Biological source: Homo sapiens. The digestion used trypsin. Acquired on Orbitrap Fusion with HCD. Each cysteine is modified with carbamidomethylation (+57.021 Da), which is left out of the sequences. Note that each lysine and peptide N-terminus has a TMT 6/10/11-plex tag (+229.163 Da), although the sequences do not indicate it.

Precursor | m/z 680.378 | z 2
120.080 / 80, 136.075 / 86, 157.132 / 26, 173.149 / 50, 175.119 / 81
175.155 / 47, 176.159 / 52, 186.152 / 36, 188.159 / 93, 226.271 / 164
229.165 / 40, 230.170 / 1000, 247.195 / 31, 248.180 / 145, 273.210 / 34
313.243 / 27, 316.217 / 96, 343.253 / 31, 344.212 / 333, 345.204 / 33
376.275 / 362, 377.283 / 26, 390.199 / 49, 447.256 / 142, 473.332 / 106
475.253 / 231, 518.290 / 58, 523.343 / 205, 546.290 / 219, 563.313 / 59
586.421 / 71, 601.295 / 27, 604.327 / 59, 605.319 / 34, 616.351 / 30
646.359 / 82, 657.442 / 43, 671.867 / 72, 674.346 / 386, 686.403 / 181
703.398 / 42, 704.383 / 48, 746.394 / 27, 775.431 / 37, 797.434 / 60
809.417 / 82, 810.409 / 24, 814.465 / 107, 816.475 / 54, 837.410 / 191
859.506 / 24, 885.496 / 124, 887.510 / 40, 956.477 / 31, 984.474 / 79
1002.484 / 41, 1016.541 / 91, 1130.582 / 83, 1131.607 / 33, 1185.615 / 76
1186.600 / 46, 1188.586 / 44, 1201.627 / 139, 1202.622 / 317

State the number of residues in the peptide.
It contains 7 residues.

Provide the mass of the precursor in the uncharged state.
1358.741 Da, where the mass equals 2 times (m/z − 1.00728).

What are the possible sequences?
NMAQYFK
ID confidence: firm

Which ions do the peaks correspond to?
tag ion at 230.170; b4 at 674.346; y1 at 376.275; b1 at 344.212; b2 at 475.253; b3 at 546.290; y2 at 523.343; b5 at 837.410; y3 at 686.403; a2 at 447.256; y5 at 885.496; y4 at 814.465; a1 at 316.217; y6 at 1016.541; Y immonium at 136.075; a5 at 809.417; F immonium at 120.080; b6 at 984.474; prec-NH3 2+ at 671.867; y4-NH3 at 797.434; a3 at 518.290; a6 at 956.477